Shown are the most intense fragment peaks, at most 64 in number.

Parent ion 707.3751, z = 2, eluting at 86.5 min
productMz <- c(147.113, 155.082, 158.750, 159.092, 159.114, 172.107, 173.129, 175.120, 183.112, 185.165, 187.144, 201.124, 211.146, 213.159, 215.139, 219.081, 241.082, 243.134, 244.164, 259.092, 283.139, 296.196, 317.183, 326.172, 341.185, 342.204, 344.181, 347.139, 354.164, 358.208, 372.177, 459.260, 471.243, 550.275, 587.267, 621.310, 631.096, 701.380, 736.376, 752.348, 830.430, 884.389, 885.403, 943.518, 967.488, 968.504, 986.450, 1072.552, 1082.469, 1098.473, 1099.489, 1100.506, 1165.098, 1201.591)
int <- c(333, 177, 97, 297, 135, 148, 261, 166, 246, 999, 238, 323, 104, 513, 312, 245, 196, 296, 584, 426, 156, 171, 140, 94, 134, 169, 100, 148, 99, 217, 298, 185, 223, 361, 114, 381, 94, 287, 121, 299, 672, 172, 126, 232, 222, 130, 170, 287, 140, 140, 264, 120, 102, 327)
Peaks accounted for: 185.165 a(2) | 830.430 y(7) | 244.164 y(2) | 213.159 b(2) | 147.113 y(1) | 1201.591 y(10) | 372.177 int LEE | 701.380 y(6) | 1072.552 y(9) | 943.518 y(8) | 471.243 b(4) | 358.208 y(3) | 459.260 y(4) | 342.204 b(3) | 341.185 y(3)-NH3 | 344.181 int EIT | 354.164 int LEE-H2O | 326.172 int EIT-H2O
Suggested sequence: VLEEIEEITNPK, 0.99
Mods: none
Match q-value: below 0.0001
Observed mass: 1412.736 Da

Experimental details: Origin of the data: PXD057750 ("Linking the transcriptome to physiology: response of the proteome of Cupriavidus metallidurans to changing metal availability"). Sample: Cupriavidus metallidurans CH34. Conditions of this sample: medium: Tris-buffered mineral salt medium with sodium gluconate. Peptides were generated by digestion with trypsin. The peptide ions were fragmented by HCD; the mass spectrometer was Orbitrap Exploris 480.